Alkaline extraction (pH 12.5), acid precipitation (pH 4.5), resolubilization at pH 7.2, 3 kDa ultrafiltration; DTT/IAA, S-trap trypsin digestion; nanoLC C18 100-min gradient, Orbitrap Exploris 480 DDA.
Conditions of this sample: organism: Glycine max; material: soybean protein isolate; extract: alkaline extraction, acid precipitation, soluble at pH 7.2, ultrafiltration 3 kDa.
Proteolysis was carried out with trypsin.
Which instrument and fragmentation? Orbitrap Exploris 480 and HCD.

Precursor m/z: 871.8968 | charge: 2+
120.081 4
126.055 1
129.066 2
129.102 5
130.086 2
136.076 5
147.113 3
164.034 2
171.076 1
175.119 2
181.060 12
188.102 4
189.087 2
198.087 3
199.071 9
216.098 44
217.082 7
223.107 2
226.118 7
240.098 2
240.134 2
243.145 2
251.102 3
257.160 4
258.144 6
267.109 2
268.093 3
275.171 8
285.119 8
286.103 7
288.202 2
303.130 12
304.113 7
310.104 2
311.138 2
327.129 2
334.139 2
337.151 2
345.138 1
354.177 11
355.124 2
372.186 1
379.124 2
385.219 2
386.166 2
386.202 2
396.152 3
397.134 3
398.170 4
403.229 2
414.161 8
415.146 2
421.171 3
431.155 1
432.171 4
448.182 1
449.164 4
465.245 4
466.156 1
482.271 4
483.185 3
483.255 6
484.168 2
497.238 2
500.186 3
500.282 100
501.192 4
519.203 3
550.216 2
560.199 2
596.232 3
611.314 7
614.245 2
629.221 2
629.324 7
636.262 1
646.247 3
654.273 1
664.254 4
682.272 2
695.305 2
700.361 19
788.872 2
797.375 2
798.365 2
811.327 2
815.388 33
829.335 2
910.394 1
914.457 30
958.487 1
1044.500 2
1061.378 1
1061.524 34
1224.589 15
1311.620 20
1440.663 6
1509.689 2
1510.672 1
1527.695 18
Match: SQSESYFVDAQ[+0.9840]PQQK
Estimated probability: 99%
Modified residues: deamidation on Q11
Formula: C75H111N19O29
Calculated mass: 1741.7795 Da
Mass error: -0.3 ppm
Intensity explained: 84%
Bonds covered: 13 of 14
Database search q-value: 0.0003
Precursor neutral mass: 1741.779 Da
Residues the ladder does not order: S1-Q2
What each peak is: y4 500.28 | b2 216.10 | y9 1061.52 | y7 815.39 | y8 914.46 | y11 1311.62 | y6 700.36 | y13 1527.70 | y10 1224.59 | b3 303.13 | internal PQQ 354.18 | b2-NH3 199.07 | b3-H2O 285.12 | y2 275.17 | b4-H2O 414.16 | y5 629.32 | internal SES 304.11 | internal PQ 226.12 | b3-NH3 286.10 | internal SE 217.08 | y12 1440.66 | y4-NH3 483.26 | y2-NH3 258.14 | Y immonium 136.08 | y1-H2O 129.10 | b5-H2O 501.19 | y4-H2O 482.27 | y2-H2O 257.16 | F immonium 120.08 | b4 432.17 | a2 188.10 | b6-H2O 664.25 | internal SYF 398.17 | internal SY 251.10 | y1 147.11 | b2-H2O 198.09 | b5 519.20 | internal SY-CO 223.11 | b7-H2O 811.33 | y1-NH3 130.09 | y3-NH3 386.20 | y3-H2O 385.22 | y3 403.23 | b7 829.34 | y7-NH3 798.37 | y13-H2O 1509.69 | b4-NH3 415.15 | internal YF 311.14 | internal QSE-H2O 327.13 | internal SYFV 497.24 | internal SE-CO 189.09 | y9-NH3 1044.50 | y7-H2O 797.38 | b6 682.27 | y13-NH3 1510.67 | a6 654.27 | b8-H2O 910.39 | internal QSE 345.14